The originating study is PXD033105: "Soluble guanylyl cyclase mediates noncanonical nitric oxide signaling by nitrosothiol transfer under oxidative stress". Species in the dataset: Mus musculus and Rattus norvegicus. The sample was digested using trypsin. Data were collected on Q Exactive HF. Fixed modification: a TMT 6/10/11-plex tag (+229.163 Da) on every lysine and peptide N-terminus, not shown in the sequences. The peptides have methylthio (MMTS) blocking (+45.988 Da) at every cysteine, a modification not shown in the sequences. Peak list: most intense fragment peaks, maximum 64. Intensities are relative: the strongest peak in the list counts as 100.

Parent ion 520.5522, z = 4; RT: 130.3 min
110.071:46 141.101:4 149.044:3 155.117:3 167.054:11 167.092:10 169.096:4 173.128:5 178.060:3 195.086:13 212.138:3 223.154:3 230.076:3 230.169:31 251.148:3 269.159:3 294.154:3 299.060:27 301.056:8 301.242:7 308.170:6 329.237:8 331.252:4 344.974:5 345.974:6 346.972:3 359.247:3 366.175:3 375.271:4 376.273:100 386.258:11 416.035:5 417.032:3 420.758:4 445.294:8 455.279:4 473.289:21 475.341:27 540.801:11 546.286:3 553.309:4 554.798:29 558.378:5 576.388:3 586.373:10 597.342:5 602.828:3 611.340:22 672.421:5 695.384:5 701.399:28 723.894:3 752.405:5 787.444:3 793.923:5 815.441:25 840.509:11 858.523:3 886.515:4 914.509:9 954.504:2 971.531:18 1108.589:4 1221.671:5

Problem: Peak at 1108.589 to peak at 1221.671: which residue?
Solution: The difference is 113.082, which corresponds to leucine or isoleucine (L/I), residue mass 113.084.

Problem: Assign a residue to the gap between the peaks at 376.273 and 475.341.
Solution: Between the peaks lies a gap of 99.068, matching valine (V), for which the residue mass is 99.068.

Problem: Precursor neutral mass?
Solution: By the relation M = (m/z − 1.00728) × 4, M is 2078.180 Da.

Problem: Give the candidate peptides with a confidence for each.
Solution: VGSLDNVGHLPAGGTVK 99%

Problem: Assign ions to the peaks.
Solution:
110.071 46 imm. H
141.101 4 internal PA-28
149.044 3 unassigned
155.117 3 unassigned
167.054 11 unassigned
167.092 10 internal GH-28
169.096 4 internal PA
173.128 5 unassigned
178.060 3 unassigned
195.086 13 internal GH
212.138 3 unassigned
223.154 3 internal HL-28
230.076 3 internal DN
230.169 31 whole tag
251.148 3 internal HL
269.159 3 unassigned
294.154 3 internal VGH
299.060 27 unassigned
301.056 8 unassigned
301.242 7 a1
308.170 6 internal GHL
329.237 8 b1
331.252 4 unassigned
344.974 5 unassigned
345.974 6 unassigned
346.972 3 unassigned
359.247 3 y1-17
366.175 3 unassigned
375.271 4 unassigned
376.273 100 y1
386.258 11 b2
416.035 5 unassigned
417.032 3 unassigned
420.758 4 y7-18(2+)
445.294 8 a3
455.279 4 b3-18
473.289 21 b3
475.341 27 y2
540.801 11 unassigned
546.286 3 b9-17(2+)
553.309 4 unassigned
554.798 29 b9(2+)
558.378 5 y3-18
576.388 3 y3
586.373 10 b4
597.342 5 unassigned
602.828 3 b10-17(2+)
611.340 22 b10(2+)
672.421 5 y5-18
695.384 5 b12(2+)
701.399 28 b5
723.894 3 b13(2+)
752.405 5 b14(2+)
787.444 3 a6
793.923 5 b15-18(2+)
815.441 25 b6
840.509 11 y7-18
858.523 3 y7
886.515 4 a7
914.509 9 b7
954.504 2 b8-17
971.531 18 b8
1108.589 4 b9
1221.671 5 b10

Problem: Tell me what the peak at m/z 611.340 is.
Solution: m/z 611.340 corresponds to b10(2+), i.e. the first 10 residues (VGSLDNVGHL), charge 2+.

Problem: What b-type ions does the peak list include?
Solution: b1, b2, b3, b4, b5, b6, b7, b8, b9, b10, b12, b13 and b14.

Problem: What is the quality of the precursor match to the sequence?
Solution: m/z calculated: 520.5545. Resulting error: -4.5 ppm.

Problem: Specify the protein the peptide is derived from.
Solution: Microtubule-associated protein 4 (Map4, Q5M7W5, Rattus norvegicus), residues 976 to 992.